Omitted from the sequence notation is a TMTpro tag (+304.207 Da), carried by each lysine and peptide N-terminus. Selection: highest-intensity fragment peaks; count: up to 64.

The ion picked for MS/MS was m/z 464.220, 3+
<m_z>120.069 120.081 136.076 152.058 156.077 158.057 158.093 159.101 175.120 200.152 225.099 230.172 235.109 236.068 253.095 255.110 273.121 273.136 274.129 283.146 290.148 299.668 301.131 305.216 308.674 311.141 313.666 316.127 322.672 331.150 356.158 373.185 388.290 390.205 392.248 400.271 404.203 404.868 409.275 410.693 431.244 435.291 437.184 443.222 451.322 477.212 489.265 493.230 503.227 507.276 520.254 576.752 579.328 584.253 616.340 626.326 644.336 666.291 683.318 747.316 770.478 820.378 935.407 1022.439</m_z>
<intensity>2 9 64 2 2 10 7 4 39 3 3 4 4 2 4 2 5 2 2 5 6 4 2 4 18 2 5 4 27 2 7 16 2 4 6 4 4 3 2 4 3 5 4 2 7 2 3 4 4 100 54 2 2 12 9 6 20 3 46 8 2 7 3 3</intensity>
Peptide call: SDHYFM[Oxidation]DR, almost certain, 99%
Monoisotopic mass: 1389.6308 Da; Backbone bonds with an ion: 7 of 7; From protein: Leucine-rich PPR motif-containing protein, mitochondrial (Lrpprc, Q6PB66); Location: 295-302; Measured neutral mass: 1389.638 Da; Residues whose order the peaks leave open: none
Assignments: 120.081 [imm F] | 136.076 [imm Y] | 158.093 [y1-NH3] | 175.120 [y1] | 225.099 [internal DH-CO] | 253.095 [internal DH] | 273.121 [y2-NH3] | 273.136 [internal HY-CO] | 283.146 [internal YF-CO] | 290.148 [y2] | 301.131 [internal HY] | 305.216 [intact tag] | 311.141 [internal YF] | 313.666 [b3-H2O^2] | 322.672 [b3^2] | 373.185 [y3-CH4SO] | 392.248 [b1] | 404.203 [b4^2] | 437.184 [y3] | 489.265 [b2-H2O] | 507.276 [b2] | 520.254 [y4-CH4SO] | 584.253 [y4] | 616.340 [a3] | 626.326 [b3-H2O] | 644.336 [b3] | 683.318 [y5-CH4SO] | 747.316 [y5] | 820.378 [y6-CH4SO] | 935.407 [y7-CH4SO]

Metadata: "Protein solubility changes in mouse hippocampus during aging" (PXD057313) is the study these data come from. The sample derives from Mus musculus. Sample conditions: run type: fraction series; material: hippocampus; fraction: 27. Digestion enzyme: trypsin. The measurements used Orbitrap Exploris 480 as the mass spectrometer and HCD for fragmentation.